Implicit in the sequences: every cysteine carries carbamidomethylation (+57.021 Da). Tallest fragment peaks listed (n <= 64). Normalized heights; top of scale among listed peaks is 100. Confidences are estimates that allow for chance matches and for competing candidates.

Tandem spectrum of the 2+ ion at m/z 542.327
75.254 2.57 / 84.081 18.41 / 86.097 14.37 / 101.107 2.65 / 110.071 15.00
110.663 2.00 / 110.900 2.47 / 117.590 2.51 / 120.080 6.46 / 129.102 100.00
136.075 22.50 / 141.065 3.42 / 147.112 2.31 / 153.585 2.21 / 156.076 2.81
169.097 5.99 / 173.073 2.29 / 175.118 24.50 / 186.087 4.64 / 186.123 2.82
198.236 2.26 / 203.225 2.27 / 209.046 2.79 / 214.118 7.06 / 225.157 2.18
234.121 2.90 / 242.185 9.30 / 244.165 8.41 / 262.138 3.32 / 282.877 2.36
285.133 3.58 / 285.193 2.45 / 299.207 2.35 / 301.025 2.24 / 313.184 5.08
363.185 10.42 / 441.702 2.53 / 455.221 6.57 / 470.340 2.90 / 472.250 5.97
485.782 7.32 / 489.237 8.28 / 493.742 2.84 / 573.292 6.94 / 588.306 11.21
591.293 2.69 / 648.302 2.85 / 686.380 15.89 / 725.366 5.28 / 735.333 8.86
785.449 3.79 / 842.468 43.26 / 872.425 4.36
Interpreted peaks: 175.118 (y1) | 472.250 (y4) | 573.292 (y5) | 686.380 (y6) | 785.449 (y7) | 842.468 (y8) | 485.782 (y9²⁺) | 242.185 (b2) | 299.207 (b3) | 455.221 (y4-NH3) | 225.157 (b2-NH3) | 285.193 (int. KGV) | 84.081 (imm K-NH3) | 86.097 (imm L/I) | 101.107 (imm K)
Possible sequences: {"LKGVLTPAER": "99%"}
Molecular formula: C48H86N14O14
Matched intensity: 37%
Bonds covered: 7 of 9
Protein match: Na+-translocating membrane potential-generating system MpsC domain-containing protein (NITMOv2_4852, A0A0K2GJU0)
Residues: 46-55
Precursor neutral mass: 1082.639 Da
Order not shown by the fragments: P7-E9

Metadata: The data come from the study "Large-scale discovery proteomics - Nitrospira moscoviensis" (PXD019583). Sample from Nitrospira moscoviensis. Sample conditions: run type: fraction series; strain: M-1; genome: NZ_CP011801.1; material: cells; medium: NOB mineral salts medium with nitrite; setting: membrane bioreactor, steady state; extract: soluble protein fraction, high pH reversed-phase fractionated; fraction: high pH fraction 4. Proteolytic enzyme: trypsin. These spectra were measured on Q Exactive.